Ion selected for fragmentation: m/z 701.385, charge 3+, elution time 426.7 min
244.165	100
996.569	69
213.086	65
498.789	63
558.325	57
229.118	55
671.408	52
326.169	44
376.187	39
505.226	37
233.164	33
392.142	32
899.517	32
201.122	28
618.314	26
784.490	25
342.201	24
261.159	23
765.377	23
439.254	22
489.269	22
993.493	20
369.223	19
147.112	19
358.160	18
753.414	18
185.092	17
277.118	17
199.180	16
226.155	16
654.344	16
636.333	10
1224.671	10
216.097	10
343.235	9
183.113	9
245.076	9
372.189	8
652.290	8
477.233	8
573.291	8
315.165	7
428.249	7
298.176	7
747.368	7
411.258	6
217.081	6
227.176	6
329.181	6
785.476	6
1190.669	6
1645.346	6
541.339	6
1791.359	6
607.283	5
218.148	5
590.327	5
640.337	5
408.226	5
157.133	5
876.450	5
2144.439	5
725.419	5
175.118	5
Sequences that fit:
1. LDEFLFLDLPDIISQVPK	confident
Modifications: none
Explained intensity: 87%
Bonds covered: 15 of 17
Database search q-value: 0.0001
Neutral mass: 2101.133 Da
Peak annotations: y1 at 147.112, int(PD-28) at 185.092, int(II-28) at 199.180, a2 at 201.122, int(PD) at 213.086, int(SQ) at 216.097, int(DE-28) at 217.081, y2-18 at 226.155, int(II) at 227.176, b2 at 229.118, int(FL-28) at 233.164, y2 at 244.165, int(DE) at 245.076, int(FL) at 261.159, int(EF) at 277.118, int(SQV) at 315.165, int(DLP) at 326.169, int(ISQ) at 329.181, int(LDL) at 342.201, y3 at 343.235, b3 at 358.160, int(FLD) at 376.187, int(DEF) at 392.142, int(FLF) at 408.226, int(ISQV) at 428.249, int(LDLP) at 439.254, a4 at 477.233, int(LFLD) at 489.269, y9^2 at 498.789, b4 at 505.226, y5 at 558.325, b5 at 618.314, int(PDIISQ) at 654.344, y6 at 671.408, b6-18 at 747.368, b6 at 765.377, y7 at 784.490, y8 at 899.517, b8 at 993.493, y9 at 996.569, y11 at 1224.671

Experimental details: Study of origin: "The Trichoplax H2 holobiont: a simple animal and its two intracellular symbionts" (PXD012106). The sample analysed here came from Trichoplax sp. H2. Conditions of this sample: material: whole animals. Proteins were cut into peptides with trypsin. Instrument: Q Exactive (fragmentation by HCD).